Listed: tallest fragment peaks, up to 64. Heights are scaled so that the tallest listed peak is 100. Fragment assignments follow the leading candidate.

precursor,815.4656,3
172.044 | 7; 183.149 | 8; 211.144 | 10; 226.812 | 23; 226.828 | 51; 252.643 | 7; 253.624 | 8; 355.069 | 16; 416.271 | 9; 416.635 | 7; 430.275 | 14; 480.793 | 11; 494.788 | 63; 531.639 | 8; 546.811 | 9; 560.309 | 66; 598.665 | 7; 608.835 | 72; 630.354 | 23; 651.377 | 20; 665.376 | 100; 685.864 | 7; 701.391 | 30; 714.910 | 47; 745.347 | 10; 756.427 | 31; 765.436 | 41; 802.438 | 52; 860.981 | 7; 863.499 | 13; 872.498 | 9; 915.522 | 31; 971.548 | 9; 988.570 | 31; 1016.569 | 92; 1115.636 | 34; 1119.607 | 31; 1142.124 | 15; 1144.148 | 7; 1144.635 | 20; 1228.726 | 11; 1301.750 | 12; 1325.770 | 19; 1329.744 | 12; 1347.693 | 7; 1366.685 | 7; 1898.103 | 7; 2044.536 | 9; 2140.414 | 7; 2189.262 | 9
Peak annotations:
- 183.149: internal PL-CO
- 211.144: internal PL
- 430.275: y4
- 494.788: b6(2+)
- 560.309: b7(2+)
- 608.835: b8(2+)
- 630.354: y6
- 665.376: b9(2+)
- 701.391: y7
- 714.910: b10(2+)
- 756.427: b11-H2O(2+)
- 765.436: b11(2+)
- 802.438: y8
- 863.499: b13-H2O(2+)
- 872.498: b13(2+)
- 915.522: y9
- 971.548: b6-NH3
- 988.570: b6
- 1016.569: y10
- 1115.636: y11
- 1119.607: b7
- 1228.726: y12
- 1301.750: a9
- 1325.770: y13
- 1329.744: b9
Match: [TMTpro]-RLEGVEMPLVTLTAAEALAR
Est. probability: 99%
Modified residues: a TMTpro tag on the N-terminus; Monoisotopic mass: 2443.3793 Da; Precursor error: -1.8 ppm; Matched intensity: 74%; Bonds covered: 10 of 19; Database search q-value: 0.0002; Measured neutral mass: 2443.375 Da; Residues the ladder does not order: R1-E6, A15-E16, A17-R20

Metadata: The digestion used trypsin. Mass spectrometer: Orbitrap Fusion Lumos.